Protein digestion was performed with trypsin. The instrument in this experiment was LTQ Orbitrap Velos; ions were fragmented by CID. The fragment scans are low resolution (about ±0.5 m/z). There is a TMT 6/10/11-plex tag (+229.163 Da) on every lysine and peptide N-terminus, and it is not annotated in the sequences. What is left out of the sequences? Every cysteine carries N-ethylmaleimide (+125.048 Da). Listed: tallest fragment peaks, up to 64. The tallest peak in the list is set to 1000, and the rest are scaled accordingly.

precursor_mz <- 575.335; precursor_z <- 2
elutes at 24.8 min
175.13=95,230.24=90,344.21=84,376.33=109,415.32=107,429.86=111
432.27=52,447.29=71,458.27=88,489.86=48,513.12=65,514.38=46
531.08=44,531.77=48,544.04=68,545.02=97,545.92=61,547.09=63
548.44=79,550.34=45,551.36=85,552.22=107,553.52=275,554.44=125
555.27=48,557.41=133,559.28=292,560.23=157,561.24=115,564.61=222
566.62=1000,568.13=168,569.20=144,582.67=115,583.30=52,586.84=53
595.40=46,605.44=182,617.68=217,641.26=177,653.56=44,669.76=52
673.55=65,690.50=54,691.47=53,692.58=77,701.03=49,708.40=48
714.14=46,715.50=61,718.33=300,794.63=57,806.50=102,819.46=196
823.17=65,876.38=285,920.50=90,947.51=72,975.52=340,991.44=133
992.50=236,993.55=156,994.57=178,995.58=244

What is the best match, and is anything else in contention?
NNFITGVR - very strong

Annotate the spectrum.
566.62 precursor-H2O^2
975.52 b7
718.33 b4
876.38 b6
819.46 b5
605.44 b3
806.50 y7
175.13 y1
458.27 b2
344.21 b1
692.58 y6
947.51 a7
432.27 y4

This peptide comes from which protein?
Proton-coupled zinc antiporter SLC30A9, mitochondrial (Slc30a9, Q5IRJ6), residues 127 to 134.